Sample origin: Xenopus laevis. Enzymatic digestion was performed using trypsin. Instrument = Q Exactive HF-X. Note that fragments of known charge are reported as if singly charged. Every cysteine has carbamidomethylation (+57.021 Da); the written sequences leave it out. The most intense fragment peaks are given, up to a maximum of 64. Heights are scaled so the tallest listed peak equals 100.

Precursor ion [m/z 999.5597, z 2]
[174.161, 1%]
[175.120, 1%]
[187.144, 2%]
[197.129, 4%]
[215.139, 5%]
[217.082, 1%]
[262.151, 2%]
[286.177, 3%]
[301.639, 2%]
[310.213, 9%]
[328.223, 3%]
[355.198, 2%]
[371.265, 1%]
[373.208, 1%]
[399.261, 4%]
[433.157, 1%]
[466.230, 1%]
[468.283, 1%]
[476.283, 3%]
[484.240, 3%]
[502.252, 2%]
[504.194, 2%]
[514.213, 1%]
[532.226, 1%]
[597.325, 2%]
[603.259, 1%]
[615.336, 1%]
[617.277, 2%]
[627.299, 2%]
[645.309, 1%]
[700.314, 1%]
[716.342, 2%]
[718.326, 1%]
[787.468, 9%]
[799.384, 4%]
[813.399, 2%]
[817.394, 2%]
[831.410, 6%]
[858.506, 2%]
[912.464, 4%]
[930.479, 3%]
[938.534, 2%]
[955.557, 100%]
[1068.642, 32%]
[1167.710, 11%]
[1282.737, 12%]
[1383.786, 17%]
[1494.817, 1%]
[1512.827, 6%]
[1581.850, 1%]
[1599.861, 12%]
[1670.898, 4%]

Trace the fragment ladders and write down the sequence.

The 2+ precursor ion, m/z 999.5597, has neutral mass 1997.105 Da.

Reading from the C-terminal end, the y series starts at water plus a proton (19.018):
y1 175.120: +156.102 = R
y2 262.151: +87.031 = S
y4 476.283: +214.132 = maybe L/I + T; order not shown
y(n) 787.468: +311.185 = a stretch that the mass alone does not identify
y(n) 858.506: +71.038 = A
y(n) 955.557: +97.051 = P
y(n) 1068.642: +113.085 = L/I
y(n) 1167.710: +99.068 = V
y(n) 1282.737: +115.027 = D
y(n) 1383.786: +101.049 = T
y(n) 1512.827: +129.041 = E
y(n) 1599.861: +87.034 = S
y(n) 1670.898: +71.037 = A
Whole peptide (MH+) minus the last y ion: 327.21 = a stretch that the mass alone does not identify

From the N-terminus, the b series, with one proton (1.007) as its origin:
b2 215.139: +214.132 = maybe L/I + T; order not shown
b3 328.223: +113.084 = L/I
b4 399.261: +71.038 = A
b6 615.336: +216.075 = maybe D + T, or E + S; order not shown
b8 831.410: +216.074 = maybe D + T, or E + S; order not shown
b9 930.479: +99.069 = V

Result: {214.132}LASETDVLPA{311.185}{214.132}SR, incomplete where a mass is shown. Mass does not tell L from I, so L stands for either.

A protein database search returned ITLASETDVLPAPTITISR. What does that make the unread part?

214.132 = IT (calculated 214.132)
311.185 = PTI (calculated 311.185)
214.132 = TI (calculated 214.132)
Whole peptide: calculated 1997.104 Da, measured 1997.105.

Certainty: 0.99
Fragment matches: y1 (175.120) | a2 (187.144) | b2-H2O (197.129) | b2 (215.139) | internal SE (217.082) | y2 (262.151) | internal TLA (286.177) | b3-H2O (310.213) | b3 (328.223) | a4 (371.265) | internal TLAS (373.208) | b4 (399.261) | internal SETD (433.157) | b5-H2O (468.283) | y4 (476.283) | b6-H2O (597.325) | b6 (615.336) | y7 (787.468) | b8-H2O (813.399) | b8 (831.410) | y8 (858.506) | b9-H2O (912.464) | b9 (930.479) | y9-NH3 (938.534) | y9 (955.557) | y10 (1068.642) | y11 (1167.710) | y12 (1282.737) | y13 (1383.786) | y14-H2O (1494.817) | y14 (1512.827) | y15-H2O (1581.850) | y15 (1599.861) | y16 (1670.898)